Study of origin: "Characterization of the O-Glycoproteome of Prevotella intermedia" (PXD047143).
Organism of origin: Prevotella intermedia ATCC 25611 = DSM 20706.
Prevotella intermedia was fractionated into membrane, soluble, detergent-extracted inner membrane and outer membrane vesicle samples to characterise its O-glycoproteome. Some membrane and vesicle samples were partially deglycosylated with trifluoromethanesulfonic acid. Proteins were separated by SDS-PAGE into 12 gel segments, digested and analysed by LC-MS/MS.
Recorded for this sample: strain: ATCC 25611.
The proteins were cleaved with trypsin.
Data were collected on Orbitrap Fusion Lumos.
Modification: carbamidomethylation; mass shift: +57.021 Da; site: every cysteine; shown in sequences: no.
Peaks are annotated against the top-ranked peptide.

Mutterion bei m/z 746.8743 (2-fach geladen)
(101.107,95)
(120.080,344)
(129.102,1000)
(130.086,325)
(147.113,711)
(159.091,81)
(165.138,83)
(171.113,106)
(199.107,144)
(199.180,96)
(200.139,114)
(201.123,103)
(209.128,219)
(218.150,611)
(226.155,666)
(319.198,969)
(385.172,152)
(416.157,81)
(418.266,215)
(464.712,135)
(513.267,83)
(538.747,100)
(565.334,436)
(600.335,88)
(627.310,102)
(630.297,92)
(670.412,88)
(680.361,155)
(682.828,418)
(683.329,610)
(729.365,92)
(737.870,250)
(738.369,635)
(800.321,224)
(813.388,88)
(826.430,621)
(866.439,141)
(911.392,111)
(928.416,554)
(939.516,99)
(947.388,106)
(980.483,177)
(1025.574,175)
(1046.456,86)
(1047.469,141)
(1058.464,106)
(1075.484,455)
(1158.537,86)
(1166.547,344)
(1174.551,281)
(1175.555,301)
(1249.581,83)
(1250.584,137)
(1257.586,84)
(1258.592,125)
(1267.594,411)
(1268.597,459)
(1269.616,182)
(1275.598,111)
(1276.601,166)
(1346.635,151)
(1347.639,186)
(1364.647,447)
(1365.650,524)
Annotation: y1 at 147.113, y2 at 218.150, y3 at 319.198, y4 at 418.266, y5 at 565.334, y6 at 680.361, y7 at 866.439, y8 at 980.483, y10 at 1166.547, y11 at 1267.594, y12 at 1364.647, y12²⁺ at 682.828, b2 at 226.155, b5 at 513.267, b6 at 627.310, b7 at 813.388, b8 at 928.416, b8²⁺ at 464.712, b9 at 1075.484, b10 at 1174.551, b11 at 1275.598, b12 at 1346.635, y1-H2O at 129.102, y1-NH3 at 130.086, y2-H2O at 200.139, y2-NH3 at 201.123, y11-H2O at 1249.581, b2-NH3 at 209.128, b8-NH3 at 911.392, b9-NH3 at 1058.464, b11-H2O at 1257.586, a1 at 101.107, prec-H2O²⁺ at 737.870, prec-NH3²⁺ at 738.369, PT-CO internal at 171.113, PT internal at 199.107, PTGE internal at 385.172, NWD internal at 416.157, immonium F at 120.080, immonium W at 159.091, y12²⁺ iso1 at 683.329, b10 iso1 at 1175.555, b11-H2O iso1 at 1258.592, y11 iso1 at 1268.597, b11 iso1 at 1276.601, b12 iso1 at 1347.639, y12 iso1 at 1365.650
Candidates, best first:
  KPTGENWDFVTAK	99%
PTMs: none
Formula: C68H101N17O21
Calculated mass: 1491.7358 Da
Mass error: -1.2 ppm
Explained intensity: 85%
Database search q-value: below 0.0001